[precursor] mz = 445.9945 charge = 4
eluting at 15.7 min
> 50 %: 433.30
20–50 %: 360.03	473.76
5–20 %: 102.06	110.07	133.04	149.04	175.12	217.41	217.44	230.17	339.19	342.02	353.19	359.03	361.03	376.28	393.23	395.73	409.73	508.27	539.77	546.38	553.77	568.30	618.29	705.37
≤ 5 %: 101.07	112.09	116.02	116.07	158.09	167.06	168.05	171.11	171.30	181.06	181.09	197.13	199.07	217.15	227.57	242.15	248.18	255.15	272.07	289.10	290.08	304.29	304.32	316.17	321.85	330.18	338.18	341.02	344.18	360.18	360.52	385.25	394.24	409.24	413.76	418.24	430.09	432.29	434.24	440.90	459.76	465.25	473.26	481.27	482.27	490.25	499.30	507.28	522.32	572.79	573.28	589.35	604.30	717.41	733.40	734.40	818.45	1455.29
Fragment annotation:
  376.28 y1
  433.30 y2
  217.15 y2²⁺
  546.38 y3
  434.24 y9³⁺
  481.27 b2
  568.30 b3
  705.37 b4
  353.19 b4²⁺
  818.45 b5
  409.73 b5²⁺
  473.76 b6²⁺
  316.17 b6³⁺
  553.77 b7²⁺
  618.29 b8²⁺
  473.26 y6-H2O²⁺
  344.18 b4-H2O²⁺
  171.11 int. IG
  242.15 int. LQ
  272.07 int. C(+57.02)E-H2O
  289.10 int. QC(+57.02)
  290.08 int. C(+57.02)E
  338.18 int. SHL
  101.07 imm. Q
  102.06 imm. E
  110.07 imm. H
  133.04 imm. C(cam)
  230.17 whole tag
Candidates, best first: {"(+229.16)-NHSHLQC(+57.02)EIGK(+229.16)": 0.99}
PTMs: a TMT 6/10/11-plex tag on the N-terminus, carbamidomethylation on C7 and a TMT 6/10/11-plex tag on K11
Elemental formula: C70[13C]8H127N21[15N]2O22S
Theoretical neutral mass: 1779.9456 Da
Error: +1.9 ppm
Bond coverage: 9 of 10
Protein: PML nuclear body scaffold (Pml, F1M589)
Organism: Rattus norvegicus

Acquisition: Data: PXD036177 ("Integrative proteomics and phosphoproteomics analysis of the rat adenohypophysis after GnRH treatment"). Species of origin: Rattus norvegicus. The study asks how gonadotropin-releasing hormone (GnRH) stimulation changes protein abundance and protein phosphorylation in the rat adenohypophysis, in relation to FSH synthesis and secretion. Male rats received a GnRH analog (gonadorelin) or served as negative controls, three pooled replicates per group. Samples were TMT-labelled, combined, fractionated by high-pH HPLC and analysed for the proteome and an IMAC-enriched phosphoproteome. Experimental condition: material: adenohypophysis; multiplexed conditions: negative control and GnRH (gonadorelin) treated. Enzyme used for proteolysis: trypsin. Mass spectrometer Q Exactive HF, fragmentation HCD.